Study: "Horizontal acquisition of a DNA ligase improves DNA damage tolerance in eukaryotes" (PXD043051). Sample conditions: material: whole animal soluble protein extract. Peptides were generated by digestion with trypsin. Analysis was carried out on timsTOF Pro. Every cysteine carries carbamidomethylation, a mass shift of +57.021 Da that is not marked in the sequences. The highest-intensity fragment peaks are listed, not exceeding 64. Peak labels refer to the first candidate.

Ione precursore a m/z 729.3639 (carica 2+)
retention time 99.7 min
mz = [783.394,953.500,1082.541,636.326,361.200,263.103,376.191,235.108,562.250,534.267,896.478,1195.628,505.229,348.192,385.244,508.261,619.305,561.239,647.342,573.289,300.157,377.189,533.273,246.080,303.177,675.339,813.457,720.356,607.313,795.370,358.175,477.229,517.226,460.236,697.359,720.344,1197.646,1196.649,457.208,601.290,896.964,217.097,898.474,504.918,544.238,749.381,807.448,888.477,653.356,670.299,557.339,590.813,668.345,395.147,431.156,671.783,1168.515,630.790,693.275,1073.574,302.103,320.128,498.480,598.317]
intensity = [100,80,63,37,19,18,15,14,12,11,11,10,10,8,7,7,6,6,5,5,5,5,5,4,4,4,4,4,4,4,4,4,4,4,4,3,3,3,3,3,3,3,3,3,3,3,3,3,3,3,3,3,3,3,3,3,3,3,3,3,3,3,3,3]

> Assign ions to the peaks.
  361.200 y2
  636.326 y4
  783.394 y5
  896.478 y6
  953.500 y7
  1082.541 y8
  1195.628 y9
  598.317 y9^2+
  263.103 b2
  376.191 b3
  505.229 b4
  562.250 b5
  675.339 b6
  619.305 y4-NH3
  358.175 b3-H2O
  544.238 b5-H2O
  235.108 a2
  348.192 a3
  647.342 a6
  720.356 prec-H2O^2+
  300.157 internal LEG

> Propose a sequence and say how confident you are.
DFLEGIFQFWR (99%)

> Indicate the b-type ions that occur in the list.
b2, b3, b4, b5 and b6.